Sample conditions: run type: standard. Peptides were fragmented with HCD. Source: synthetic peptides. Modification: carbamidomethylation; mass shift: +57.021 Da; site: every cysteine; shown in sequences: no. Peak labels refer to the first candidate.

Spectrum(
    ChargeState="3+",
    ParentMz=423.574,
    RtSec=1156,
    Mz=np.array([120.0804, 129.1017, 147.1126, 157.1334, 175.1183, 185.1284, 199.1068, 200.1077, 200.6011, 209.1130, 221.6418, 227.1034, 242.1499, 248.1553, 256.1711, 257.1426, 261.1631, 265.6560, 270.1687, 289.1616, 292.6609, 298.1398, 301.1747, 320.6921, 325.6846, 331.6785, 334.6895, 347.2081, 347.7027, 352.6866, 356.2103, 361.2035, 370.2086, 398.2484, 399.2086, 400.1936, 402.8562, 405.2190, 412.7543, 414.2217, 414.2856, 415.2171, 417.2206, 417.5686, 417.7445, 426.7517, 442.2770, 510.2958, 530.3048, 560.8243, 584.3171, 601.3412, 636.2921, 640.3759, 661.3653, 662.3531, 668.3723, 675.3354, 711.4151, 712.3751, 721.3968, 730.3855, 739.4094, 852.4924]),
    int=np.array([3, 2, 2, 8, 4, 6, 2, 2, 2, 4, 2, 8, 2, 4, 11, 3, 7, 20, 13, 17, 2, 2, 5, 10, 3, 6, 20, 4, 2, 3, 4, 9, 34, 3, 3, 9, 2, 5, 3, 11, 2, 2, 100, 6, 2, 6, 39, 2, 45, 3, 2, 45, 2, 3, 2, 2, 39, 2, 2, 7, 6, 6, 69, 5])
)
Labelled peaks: 157.1334 is int(AI-CO), 175.1183 is y1+, 185.1284 is int(AI), 199.1068 is int(TP), 200.6011 is y3-NH3++, 209.1130 is y3++, 221.6418 is b4++, 227.1034 is int(PE), 242.1499 is int(IQ), 257.1426 is y4-NH3++, 261.1631 is b5-H2O++, 265.6560 is y4++, 270.1687 is b5++, 289.1616 is y2+, 292.6609 is y5-NH3++, 298.1398 is int(PEA), 301.1747 is y5++, 325.6846 is b6-H2O++, 334.6895 is b6++, 361.2035 is b7-H2O++, 370.2086 is b7++, 399.2086 is y3-H2O+, 400.1936 is y3-NH3+, 405.2190 is y7-H2O++, 414.2217 is y7++, 417.2206 is y3+, 417.5686 is precursor-H2O+++, 417.7445 is b8-H2O++, 426.7517 is b8++, 442.2770 is b4+, 530.3048 is y4+, 584.3171 is y5-NH3+, 601.3412 is y5+, 640.3759 is a6+, 668.3723 is b6+, 711.4151 is a7+, 712.3751 is y6-H2O+, 721.3968 is b7-H2O+, 730.3855 is y6+, 739.4094 is b7+, 852.4924 is b8+
Suggested sequence: LRATPEAIQNR
Certainty: 0.99
Molecular formula: C53H93N19O17 | Monoisotopic mass: 1267.6997 Da | Explained intensity: 88% | Bonds covered: 7 of 10 | Precursor neutral mass: 1267.700 Da | Order not fixed by the main ion series: L1-T4